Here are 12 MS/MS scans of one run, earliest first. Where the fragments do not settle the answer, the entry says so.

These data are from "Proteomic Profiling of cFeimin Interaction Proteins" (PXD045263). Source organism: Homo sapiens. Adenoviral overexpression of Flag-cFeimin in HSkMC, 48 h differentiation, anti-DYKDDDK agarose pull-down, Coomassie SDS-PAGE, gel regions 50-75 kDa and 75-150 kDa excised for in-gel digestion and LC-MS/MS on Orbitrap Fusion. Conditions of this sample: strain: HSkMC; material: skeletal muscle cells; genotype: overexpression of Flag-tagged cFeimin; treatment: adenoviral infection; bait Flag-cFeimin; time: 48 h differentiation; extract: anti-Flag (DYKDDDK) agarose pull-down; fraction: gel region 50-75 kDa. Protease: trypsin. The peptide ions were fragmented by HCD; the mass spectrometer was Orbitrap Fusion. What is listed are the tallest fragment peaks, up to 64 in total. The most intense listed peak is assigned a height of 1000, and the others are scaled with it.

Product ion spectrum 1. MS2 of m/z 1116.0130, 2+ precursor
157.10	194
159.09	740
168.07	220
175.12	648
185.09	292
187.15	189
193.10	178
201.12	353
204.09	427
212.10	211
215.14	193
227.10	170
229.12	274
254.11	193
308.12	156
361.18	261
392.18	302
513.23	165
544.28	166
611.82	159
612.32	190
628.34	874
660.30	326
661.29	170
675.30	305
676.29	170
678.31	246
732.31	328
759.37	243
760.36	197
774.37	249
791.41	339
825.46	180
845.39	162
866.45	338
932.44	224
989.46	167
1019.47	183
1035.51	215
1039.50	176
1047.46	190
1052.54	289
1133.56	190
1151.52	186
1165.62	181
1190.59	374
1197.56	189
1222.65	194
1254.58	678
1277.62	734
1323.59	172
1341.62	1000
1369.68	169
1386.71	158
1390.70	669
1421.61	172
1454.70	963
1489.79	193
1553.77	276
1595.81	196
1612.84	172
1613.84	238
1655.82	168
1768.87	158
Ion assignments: no ion series assigned
First choice: no confident match
Neutral mass: 2230.011 Da

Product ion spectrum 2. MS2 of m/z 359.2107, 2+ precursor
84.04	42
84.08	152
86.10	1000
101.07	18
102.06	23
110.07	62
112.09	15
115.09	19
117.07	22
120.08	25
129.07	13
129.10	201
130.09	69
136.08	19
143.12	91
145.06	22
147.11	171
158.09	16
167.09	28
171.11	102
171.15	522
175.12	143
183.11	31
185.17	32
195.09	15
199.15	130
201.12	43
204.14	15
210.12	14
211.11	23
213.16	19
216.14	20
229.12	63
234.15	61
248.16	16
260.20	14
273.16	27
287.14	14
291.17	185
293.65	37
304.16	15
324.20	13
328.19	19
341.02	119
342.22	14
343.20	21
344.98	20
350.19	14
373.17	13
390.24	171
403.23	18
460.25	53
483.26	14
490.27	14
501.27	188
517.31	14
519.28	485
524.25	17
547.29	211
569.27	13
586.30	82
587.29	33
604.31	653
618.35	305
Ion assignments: y1 147.11, y2 234.15, y3 291.17, y4 390.24, y5 519.28, y6 618.35, b2 199.15, b3 328.19, y1-H2O 129.10, y1-NH3 130.09, y2-H2O 216.14, y3-H2O 273.16, y5-H2O 501.27, a2 171.15, EVGS internal 373.17, imm(E-H2O) 84.04, imm(K-NH3) 84.08, imm(E) 102.06
First choice: VVEVGSK
Certainty: 95%
Formula: C31H56N8O11
Mass error: -0.0 ppm
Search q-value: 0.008
Protein match: Pyruvate kinase PKM (PKM, P14618)
Protein positions: 167-173
Neutral mass: 716.407 Da

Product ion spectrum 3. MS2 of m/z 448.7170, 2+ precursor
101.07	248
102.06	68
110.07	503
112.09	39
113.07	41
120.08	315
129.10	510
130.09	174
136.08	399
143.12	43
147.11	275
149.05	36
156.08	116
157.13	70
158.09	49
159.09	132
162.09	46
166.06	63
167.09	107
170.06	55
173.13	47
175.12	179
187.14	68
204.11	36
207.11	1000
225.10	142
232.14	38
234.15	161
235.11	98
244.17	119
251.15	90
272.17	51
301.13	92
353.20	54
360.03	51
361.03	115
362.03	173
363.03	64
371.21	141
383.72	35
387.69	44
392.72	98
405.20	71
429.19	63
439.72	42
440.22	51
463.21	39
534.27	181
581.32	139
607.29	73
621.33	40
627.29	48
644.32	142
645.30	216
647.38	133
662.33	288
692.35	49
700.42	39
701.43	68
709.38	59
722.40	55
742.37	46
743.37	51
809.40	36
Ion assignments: no ion series assigned
First choice: unidentified
Neutral mass: 895.419 Da

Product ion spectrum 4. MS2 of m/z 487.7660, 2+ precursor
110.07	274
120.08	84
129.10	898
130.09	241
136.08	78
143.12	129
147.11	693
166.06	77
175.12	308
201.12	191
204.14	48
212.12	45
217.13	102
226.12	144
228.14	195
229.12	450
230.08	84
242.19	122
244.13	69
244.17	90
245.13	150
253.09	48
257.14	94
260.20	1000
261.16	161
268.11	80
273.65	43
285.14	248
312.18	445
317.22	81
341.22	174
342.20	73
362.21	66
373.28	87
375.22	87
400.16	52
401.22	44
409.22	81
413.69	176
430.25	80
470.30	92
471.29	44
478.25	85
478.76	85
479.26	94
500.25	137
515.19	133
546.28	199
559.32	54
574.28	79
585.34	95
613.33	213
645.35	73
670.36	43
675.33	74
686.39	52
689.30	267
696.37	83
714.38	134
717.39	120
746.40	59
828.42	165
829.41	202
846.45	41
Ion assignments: y1 147.11, y2 261.16, y3 362.21, y7 2+ 430.25, b4 500.25, b5 613.33, b6 714.38, b7 828.42, y1-H2O 129.10, y1-NH3 130.09, y2-NH3 244.13, b6-H2O 696.37, a5 585.34, a6 686.39, p-H2O 2+ 478.76, p-NH3 2+ 479.26, DLI internal 342.20
First choice: DRDLITNK
Certainty: 99%
Formula: C40H71N13O15
Mass error: -1.9 ppm
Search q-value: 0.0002
Protein match: Nuclear autoantigen Sp-100 (SP100, P23497)
Protein positions: 80-87
Neutral mass: 973.517 Da

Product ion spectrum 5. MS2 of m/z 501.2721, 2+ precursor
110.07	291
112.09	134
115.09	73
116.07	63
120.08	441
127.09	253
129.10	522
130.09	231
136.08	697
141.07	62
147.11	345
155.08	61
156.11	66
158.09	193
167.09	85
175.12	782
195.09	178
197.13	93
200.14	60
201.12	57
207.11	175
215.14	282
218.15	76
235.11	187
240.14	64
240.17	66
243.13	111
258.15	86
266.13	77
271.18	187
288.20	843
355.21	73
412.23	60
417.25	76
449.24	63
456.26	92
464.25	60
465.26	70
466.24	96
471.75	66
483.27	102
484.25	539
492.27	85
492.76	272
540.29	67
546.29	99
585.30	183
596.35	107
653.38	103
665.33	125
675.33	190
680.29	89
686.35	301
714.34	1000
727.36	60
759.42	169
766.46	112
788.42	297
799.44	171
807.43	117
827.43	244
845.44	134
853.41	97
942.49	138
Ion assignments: y1 147.11, y2 218.15, y3 355.21, y4 483.27, y5 596.35, y6 759.42, b2 243.13, y1-H2O 129.10, y1-NH3 130.09, y2-H2O 200.14, y2-NH3 201.12, y4-H2O 465.26, y4-NH3 466.24, a2 215.14, p-H2O 2+ 492.27, p-NH3 2+ 492.76, imm(H) 110.07, imm(Y) 136.08
First choice: ELYIQHAK
Certainty: 90%
Formula: C46H72N12O13
Mass error: -4.5 ppm
Neutral mass: 1000.530 Da

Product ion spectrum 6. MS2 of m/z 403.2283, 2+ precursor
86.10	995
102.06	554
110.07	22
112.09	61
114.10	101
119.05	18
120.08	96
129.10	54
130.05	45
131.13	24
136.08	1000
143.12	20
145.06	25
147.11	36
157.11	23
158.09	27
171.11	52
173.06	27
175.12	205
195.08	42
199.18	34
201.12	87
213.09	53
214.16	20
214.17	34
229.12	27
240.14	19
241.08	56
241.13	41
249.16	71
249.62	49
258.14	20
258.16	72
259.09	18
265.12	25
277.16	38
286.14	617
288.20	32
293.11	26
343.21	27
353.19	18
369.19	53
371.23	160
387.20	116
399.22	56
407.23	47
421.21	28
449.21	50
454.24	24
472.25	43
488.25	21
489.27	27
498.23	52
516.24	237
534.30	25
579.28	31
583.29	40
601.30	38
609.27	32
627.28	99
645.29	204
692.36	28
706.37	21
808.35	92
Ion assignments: no ion series assigned
First choice: none found
Neutral mass: 804.442 Da

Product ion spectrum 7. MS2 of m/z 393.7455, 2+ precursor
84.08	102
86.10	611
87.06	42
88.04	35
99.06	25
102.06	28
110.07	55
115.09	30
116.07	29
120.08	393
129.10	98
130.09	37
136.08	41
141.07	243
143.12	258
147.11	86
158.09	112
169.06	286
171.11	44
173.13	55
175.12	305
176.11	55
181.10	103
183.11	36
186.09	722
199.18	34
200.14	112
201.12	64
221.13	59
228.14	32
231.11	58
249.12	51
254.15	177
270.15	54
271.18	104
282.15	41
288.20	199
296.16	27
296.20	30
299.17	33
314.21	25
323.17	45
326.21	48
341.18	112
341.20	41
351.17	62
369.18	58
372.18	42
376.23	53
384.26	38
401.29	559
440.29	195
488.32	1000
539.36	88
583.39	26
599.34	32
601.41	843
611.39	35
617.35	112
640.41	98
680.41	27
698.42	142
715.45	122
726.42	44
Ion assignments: y1 175.12, y2 288.20, y3 401.29, y4 488.32, y5 601.41, y6 715.45, b2 186.09, b3 299.17, y3-NH3 384.26, y5-H2O 583.39, y6-NH3 698.42, b2-NH3 169.06, b3-NH3 282.15, b4-NH3 369.18, a2 158.09, a3 271.18, LS-CO internal 173.13, LS-H2O internal 183.11, NL-CO internal 200.14, LS internal 201.12, NL internal 228.14, LSL-H2O internal 296.20, LSL internal 314.21, imm(L/I) 86.10, imm(N) 87.06
First choice: ANLSLLR
Certainty: 95%
Formula: C34H63N11O10
Mass error: +0.6 ppm
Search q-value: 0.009
Protein match: Splicing factor, proline- and glutamine-rich (SFPQ, P23246)
Protein positions: 280-286
Neutral mass: 785.476 Da

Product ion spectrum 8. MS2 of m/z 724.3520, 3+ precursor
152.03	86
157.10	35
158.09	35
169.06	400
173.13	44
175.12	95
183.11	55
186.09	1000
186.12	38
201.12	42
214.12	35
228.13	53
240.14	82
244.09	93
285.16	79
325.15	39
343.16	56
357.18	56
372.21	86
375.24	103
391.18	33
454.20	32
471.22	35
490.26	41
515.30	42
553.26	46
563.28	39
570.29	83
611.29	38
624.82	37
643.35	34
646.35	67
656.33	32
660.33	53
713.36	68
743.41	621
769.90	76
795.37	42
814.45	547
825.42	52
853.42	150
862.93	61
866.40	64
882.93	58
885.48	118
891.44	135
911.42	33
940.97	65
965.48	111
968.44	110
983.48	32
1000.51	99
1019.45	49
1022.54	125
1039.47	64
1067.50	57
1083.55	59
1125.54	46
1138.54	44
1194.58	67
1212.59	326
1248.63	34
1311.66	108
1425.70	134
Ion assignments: no ion series assigned
First choice: no reliable match
Neutral mass: 2170.034 Da

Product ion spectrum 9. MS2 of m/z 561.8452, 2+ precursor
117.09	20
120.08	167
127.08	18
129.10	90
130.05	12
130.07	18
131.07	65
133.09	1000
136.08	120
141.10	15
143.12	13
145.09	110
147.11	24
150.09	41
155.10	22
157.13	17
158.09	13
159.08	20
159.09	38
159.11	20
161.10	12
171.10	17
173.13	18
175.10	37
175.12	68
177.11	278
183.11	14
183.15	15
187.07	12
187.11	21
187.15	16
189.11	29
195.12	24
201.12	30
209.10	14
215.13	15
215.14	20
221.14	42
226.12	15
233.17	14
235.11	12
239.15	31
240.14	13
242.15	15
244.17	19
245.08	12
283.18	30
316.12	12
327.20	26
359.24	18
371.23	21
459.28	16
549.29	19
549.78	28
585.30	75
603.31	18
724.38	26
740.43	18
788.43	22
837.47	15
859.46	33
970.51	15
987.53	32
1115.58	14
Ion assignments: no ion series assigned
First choice: unassigned
Neutral mass: 1121.676 Da

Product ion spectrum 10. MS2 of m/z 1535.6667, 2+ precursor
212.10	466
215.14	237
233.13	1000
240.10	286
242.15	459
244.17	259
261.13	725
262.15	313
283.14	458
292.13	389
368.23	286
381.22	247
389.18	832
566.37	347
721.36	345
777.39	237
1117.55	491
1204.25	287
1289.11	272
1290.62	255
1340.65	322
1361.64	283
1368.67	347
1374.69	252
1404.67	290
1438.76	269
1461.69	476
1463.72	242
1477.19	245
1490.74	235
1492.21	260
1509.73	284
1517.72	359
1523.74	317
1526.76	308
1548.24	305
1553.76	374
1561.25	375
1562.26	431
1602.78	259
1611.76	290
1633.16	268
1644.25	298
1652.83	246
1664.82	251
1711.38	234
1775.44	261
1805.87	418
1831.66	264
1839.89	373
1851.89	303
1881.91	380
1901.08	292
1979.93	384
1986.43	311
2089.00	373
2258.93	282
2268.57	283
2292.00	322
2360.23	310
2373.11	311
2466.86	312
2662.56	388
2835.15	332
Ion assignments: no ion series assigned
First choice: unknown
Neutral mass: 3069.319 Da

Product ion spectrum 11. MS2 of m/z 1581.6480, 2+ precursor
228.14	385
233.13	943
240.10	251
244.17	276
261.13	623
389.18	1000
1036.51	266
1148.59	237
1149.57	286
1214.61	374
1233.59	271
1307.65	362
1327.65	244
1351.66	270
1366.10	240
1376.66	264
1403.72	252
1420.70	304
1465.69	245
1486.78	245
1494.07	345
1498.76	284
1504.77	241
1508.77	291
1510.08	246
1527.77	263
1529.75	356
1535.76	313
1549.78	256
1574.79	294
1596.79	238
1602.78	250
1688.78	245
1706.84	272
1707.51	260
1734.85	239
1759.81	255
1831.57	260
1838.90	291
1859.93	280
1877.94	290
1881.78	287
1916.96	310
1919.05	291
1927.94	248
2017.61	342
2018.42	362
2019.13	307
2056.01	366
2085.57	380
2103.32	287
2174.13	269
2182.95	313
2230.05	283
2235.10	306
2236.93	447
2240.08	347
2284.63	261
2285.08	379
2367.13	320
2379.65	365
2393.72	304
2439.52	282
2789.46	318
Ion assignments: no ion series assigned
First choice: no peptide assigned
Neutral mass: 3161.281 Da

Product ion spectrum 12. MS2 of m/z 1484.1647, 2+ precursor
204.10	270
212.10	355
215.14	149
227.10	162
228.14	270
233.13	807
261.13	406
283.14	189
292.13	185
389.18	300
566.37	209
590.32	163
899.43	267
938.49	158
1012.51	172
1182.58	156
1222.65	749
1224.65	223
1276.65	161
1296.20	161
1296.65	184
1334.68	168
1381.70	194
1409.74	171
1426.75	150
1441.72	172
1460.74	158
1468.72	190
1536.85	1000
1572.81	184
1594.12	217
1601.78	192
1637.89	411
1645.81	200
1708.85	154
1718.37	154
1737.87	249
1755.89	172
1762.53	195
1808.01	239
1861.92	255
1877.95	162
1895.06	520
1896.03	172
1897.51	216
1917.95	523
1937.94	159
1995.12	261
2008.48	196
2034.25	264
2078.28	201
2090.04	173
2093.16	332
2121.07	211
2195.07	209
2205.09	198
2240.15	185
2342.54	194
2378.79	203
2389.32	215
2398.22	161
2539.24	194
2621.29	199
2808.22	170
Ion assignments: no ion series assigned
First choice: no confident match
Neutral mass: 2966.315 Da